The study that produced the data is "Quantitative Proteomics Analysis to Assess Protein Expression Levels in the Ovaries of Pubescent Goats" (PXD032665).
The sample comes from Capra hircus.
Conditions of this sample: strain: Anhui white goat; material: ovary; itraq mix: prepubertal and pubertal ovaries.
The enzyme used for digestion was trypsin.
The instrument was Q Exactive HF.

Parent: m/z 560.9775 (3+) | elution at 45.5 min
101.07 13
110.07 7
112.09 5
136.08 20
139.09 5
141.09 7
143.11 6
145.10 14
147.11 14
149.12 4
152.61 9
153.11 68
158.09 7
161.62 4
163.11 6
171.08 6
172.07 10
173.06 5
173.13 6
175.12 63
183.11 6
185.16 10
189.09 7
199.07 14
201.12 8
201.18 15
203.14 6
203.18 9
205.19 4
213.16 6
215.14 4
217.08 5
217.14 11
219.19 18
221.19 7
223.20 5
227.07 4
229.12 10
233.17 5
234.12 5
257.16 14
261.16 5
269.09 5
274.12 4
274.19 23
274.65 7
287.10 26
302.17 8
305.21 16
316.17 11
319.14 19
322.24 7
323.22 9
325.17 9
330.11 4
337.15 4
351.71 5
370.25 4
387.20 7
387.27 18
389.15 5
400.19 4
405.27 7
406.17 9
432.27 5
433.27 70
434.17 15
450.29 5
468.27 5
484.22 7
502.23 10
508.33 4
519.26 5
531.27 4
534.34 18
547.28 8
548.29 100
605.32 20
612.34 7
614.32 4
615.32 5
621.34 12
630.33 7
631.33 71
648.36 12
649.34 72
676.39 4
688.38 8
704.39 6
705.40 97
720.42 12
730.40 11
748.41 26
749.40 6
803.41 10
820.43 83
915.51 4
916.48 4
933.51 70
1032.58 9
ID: (+304.21)-QDTVLDGNFIVR
Certainty: very high, 99%
Mods: an iTRAQ 8-plex tag on the N-terminus
Chemical formula: C67[13C]7H121N20[15N]O23
Theoretical neutral mass: 1679.9149 Da
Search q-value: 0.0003
Observed mass: 1679.911 Da
Order not fixed by the main ion series: G7-N8
Peak assignments:
m/z 101.07: imm Q
m/z 112.09: imm R-NH3
m/z 158.09: y1-NH3
m/z 172.07: int. GN
m/z 173.06: int. DG
m/z 173.13: int. TV-CO
m/z 175.12: y1
m/z 183.11: int. TV-H2O
m/z 185.16: int. VL-CO
m/z 189.09: int. DT-CO
m/z 199.07: int. DT-H2O
m/z 201.12: int. TV
m/z 213.16: int. VL
m/z 217.08: int. DT
m/z 229.12: int. LD
m/z 233.17: int. FI-CO
m/z 257.16: y2-NH3
m/z 261.16: int. FI
m/z 274.19: y2
m/z 287.10: int. DGN
m/z 305.21: cleaved tag
m/z 319.14: int. GNF
m/z 370.25: y3-NH3
m/z 387.27: y3
m/z 400.19: int. LDGN
m/z 405.27: a1
m/z 433.27: b1
m/z 434.17: int. DGNF
m/z 531.27: b2-NH3
m/z 534.34: y4
m/z 548.29: b2
m/z 621.34: a3
m/z 631.33: b3-H2O
m/z 649.34: b3
m/z 688.38: y6-NH3
m/z 705.40: y6
m/z 720.42: a4
m/z 730.40: b4-H2O
m/z 748.41: b4
m/z 803.41: y7-NH3
m/z 820.43: y7
m/z 916.48: y8-NH3
m/z 933.51: y8
m/z 1032.58: y9